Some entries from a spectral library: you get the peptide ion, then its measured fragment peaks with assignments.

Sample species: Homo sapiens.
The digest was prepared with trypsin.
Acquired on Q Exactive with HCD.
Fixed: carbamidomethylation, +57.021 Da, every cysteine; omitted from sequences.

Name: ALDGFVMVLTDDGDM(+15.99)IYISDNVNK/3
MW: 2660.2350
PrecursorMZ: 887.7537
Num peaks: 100
185.129 12 b2
187.144 20
197.129 10
200.140 13
201.124 12
203.121 18
215.139 16
216.098 11
226.119 19
228.135 10
229.119 11
230.077 13
231.117 22
233.131 14
237.124 12
244.130 12 y2-NH3
245.093 51
249.160 20
259.181 12
261.126 9
261.156 58 y2
277.155 10
288.082 9 internal DDG
300.156 14 b3
302.114 21
304.166 15 internal GFV
312.155 10
317.109 18 internal SDN
320.091 12 internal GDM(+15.99)
320.125 37 internal DGF
343.162 11
345.104 17
360.225 10 y3
371.135 12
388.181 13
391.161 23
416.163 18
419.193 23 internal DGFV
435.119 11 internal DGDM(+15.99)
458.188 14
474.268 26 y4
476.254 18 a5
490.229 16
499.194 65
504.159 11
504.245 15 b5
517.204 42
529.261 9
551.250 10
575.319 12 a6
584.284 9
585.275 11
589.301 23 y5
593.262 10
599.228 11
601.352 25
603.320 20 b6
633.184 11
649.304 11
651.191 9
657.891 12
658.384 9
676.327 100 y6
692.327 12
702.325 9
714.433 17
734.360 18 b7
746.270 11
758.419 31
764.270 16
779.955 23
780.466 19
789.412 68 y7
827.460 9
833.421 20 b8
836.493 24
837.007 18
845.458 17
878.437 10
894.010 16
908.411 9
932.478 44
935.454 9 y8-NH3
951.033 30
952.475 87 y8
971.531 11
1000.039 14
1008.547 84
1045.567 52
1056.575 9
1065.093 24
1065.579 52
1066.569 18
1084.598 12
1088.500 10
1089.509 12
1201.694 45
1314.781 18
1427.854 14
1558.892 10
P(correct): 99%

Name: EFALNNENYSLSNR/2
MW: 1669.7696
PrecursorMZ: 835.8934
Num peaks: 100
120.081 39 immonium F
129.103 14
130.086 4
136.076 18 immonium Y
147.113 5
157.134 17 internal AL-CO
158.093 5 y1-NH3
159.092 6
167.118 4
173.129 4 internal SL-CO
175.119 33 y1
183.113 5 internal SL-H2O
184.072 3 internal SN-H2O
185.129 10 internal AL
186.091 7
191.118 5 internal FA-CO
195.113 4
197.129 4
199.071 7
201.124 7 internal SL
202.083 5 internal SN
204.102 4
212.067 7
216.099 4 internal NE-CO
219.113 9 internal FA
226.082 4 internal NE-H2O
226.119 5
227.102 7
228.134 11 internal LN
229.094 10 internal NN
231.113 34
242.150 4
244.093 11 internal NE
247.108 11
249.124 100 a2
254.150 4
255.100 4
259.108 25 b2-H2O
272.137 10 y2-NH3
277.119 75 b2
289.163 15 y2
299.171 5 internal ALN
302.150 21
323.172 4
324.083 4
329.114 6
330.145 30 b3-H2O
341.112 7
342.141 5
348.156 45 b3
358.140 16
359.172 8 y3-NH3
376.194 48 y3
386.137 6
415.234 4
420.225 4
437.725 5
443.230 4 b4-H2O
454.196 4
455.152 4
471.216 3
472.253 4 y4-NH3
489.279 24 y4
542.266 6
548.287 6
553.271 4
559.287 5 y5-NH3
569.342 7
576.311 60 y5
635.239 3
722.355 4 y6-NH3
729.372 4
739.374 36 y6
749.351 5
769.542 4
819.363 5
853.417 60 y7
864.398 4
964.454 9 y8-H2O
965.446 10
969.464 5
971.484 5
982.460 33 y8
1062.463 6
1079.481 13 y9-NH3
1096.503 51 y9
1165.594 4
1176.487 8
1177.514 4
1179.588 5
1180.606 6
1192.531 5 y10-H2O
1193.520 26 y10-NH3
1210.547 75 y10
1221.515 10
1306.607 8 y11-NH3
1323.632 23 y11
1335.610 4
1377.645 5 y12-NH3
1394.668 15 y12
P(correct): 99%

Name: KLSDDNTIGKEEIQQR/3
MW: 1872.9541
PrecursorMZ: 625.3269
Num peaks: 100
129.103 86
130.086 2
147.113 7
158.093 6 y1-NH3
169.097 1
173.129 5 internal LS-CO
175.119 24 y1
175.133 1
186.124 18 internal GK
187.145 2 internal TI-CO
195.113 2
197.165 16
198.087 1 internal NT-H2O
201.124 8 internal LS
203.067 2 internal SD
214.191 2 a2
215.140 1 internal TI
216.098 2 internal NT
221.129 7
224.176 5 b2-H2O
225.160 2 b2-NH3
230.078 2 internal DN
239.114 1
240.134 3 internal KE-H2O
242.186 5 b2
245.124 2
249.124 8
257.125 2 internal QQ
258.147 2 internal KE
259.092 2 internal EE
261.156 1
277.117 1
286.152 5 y2-NH3
297.157 2 internal GKE-H2O
303.177 6 y2
313.114 2 internal DNT-H2O
315.168 2 internal GKE
318.094 5 internal SDD
331.124 4 internal DNT
345.104 2 internal DDN
349.196 2
356.171 1
358.209 2
359.212 2
360.213 4
364.684 2
379.174 2 b7-NH3^2
380.156 2
396.196 2
397.182 2
413.224 2 y3-H2O
414.212 1 y3-NH3
424.227 2
425.232 3
426.196 2
428.144 2
431.182 2
431.237 13 y3
432.137 2 internal SDDN
446.150 2 internal DDNT
465.754 2 y7^2
494.267 5 y8^2
498.150 2
515.171 12
516.167 2
533.185 10
544.322 23 y4
550.805 4 y9^2
557.295 4
559.274 5 b5
581.334 15
600.257 2
607.344 6
608.330 7
611.240 2
628.264 7
658.351 2 y11^2
673.369 30 y5
739.318 2
741.338 2
744.030 2
746.367 5 a7
756.350 5 b7-H2O
757.351 7
774.364 11 b7
784.398 7 y6-H2O
802.404 58 y6
807.894 3 y14-H2O^2
816.897 12 y14^2
817.393 14 y14^2 13C
865.434 2
869.428 2 b8-H2O
873.439 7 y15^2
887.435 2
926.441 2
930.505 12 y7
970.502 8 y8-NH3
987.524 100 y8
1100.613 21 y9
1201.657 7 y10
P(correct): 99%

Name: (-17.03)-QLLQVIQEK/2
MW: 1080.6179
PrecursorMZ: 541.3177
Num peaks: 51
84.045 12 a1
84.082 11 immonium K-NH3
86.097 100 immonium L/I
88.040 1
101.072 14 immonium Q
102.055 2 immonium E
110.072 4
120.081 10
123.117 2
129.066 2
129.103 16 y1-H2O
130.087 4 y1-NH3
131.118 5
134.993 1
136.076 6
147.113 9 y1
158.093 1
159.077 2
175.119 4
182.129 2
183.113 1
185.165 1 internal VI-CO
187.144 2
197.129 7 a2
199.181 2
200.139 2
201.123 4
202.108 1
212.102 1
213.160 1 internal VI
217.081 1
225.125 2 b2
240.097 1 internal QE-H2O
240.135 2
242.151 12 internal LQ
258.107 2 internal QE
258.145 5 y2-H2O
271.265 1
272.172 1
276.156 6 y2
288.203 1
338.208 4 b3
341.218 2 internal LQV
355.234 4 internal LLQ
363.710 2 y6-H2O^2
386.205 5 y3-H2O
387.187 13 y3-NH3
404.214 6 y3
517.298 8 y4
616.360 7 y5
727.403 4 y6-NH3
P(correct): 99%

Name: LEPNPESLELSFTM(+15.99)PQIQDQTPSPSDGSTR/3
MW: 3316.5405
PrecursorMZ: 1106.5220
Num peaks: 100
233.165 7
243.134 6 b2
244.093 5 internal QD
261.160 2
276.166 2 y2
296.125 4 internal PES-H2O
311.208 4
314.133 8 internal PES
318.146 6
323.136 4
339.203 11 internal PQI
360.169 7 y7^2
372.152 4 internal QDQ
403.232 4
409.217 4
420.221 76 y4
421.172 3
427.222 4 internal PESL
436.184 5
438.203 12
452.214 6 y9^2
465.184 4
467.266 7
517.236 5 y5-H2O
518.225 4 y5-NH3
525.234 5 internal PNPES
535.248 15 y5
543.244 2
550.226 7
551.252 6
556.261 11 internal PESLE
582.286 7 internal PQIQD
620.301 7
622.283 7 y6
638.314 9 internal PNPESL
651.331 4
669.347 7 internal PESLEL
701.317 2 y7-H2O
702.313 5 y7-NH3
719.333 35 y7
739.365 4 a7
749.347 2 b7-H2O
750.339 5 b7-NH3
767.357 17 b7
776.367 5
778.335 5
779.357 6
793.387 6
806.363 8 y8
811.392 5
848.898 4 y16-NH3^2
857.403 7 y16^2
859.396 4
862.426 6 b8-H2O
878.417 6
880.443 13 b8
885.404 8 y9-H2O
890.418 2
903.417 100 y9
931.453 2
949.458 4
960.442 6
967.474 6
986.466 7 y10-H2O
992.489 2
1004.463 24 y10
1009.469 7
1010.491 4
1088.511 9
1091.533 5
1097.504 5
1114.521 8 y11-H2O
1115.498 12 y11-NH3
1120.535 6
1122.558 7 b10
1132.526 18 y11
1191.597 3 b11-H2O
1192.549 2
1197.577 4
1230.555 4
1247.553 19 y12
1287.611 5
1344.627 4
1357.606 7 y13-H2O
1358.587 12 y13-NH3
1375.606 21 y13
1400.671 6
1401.181 12
1432.736 3
1461.719 9
1462.711 13
1488.697 14 y14
1506.207 2
1506.717 9
1528.797 4
1548.750 5
1669.801 2
1695.784 6 y16-H2O
1697.770 4
1713.809 20 y16
P(correct): 98%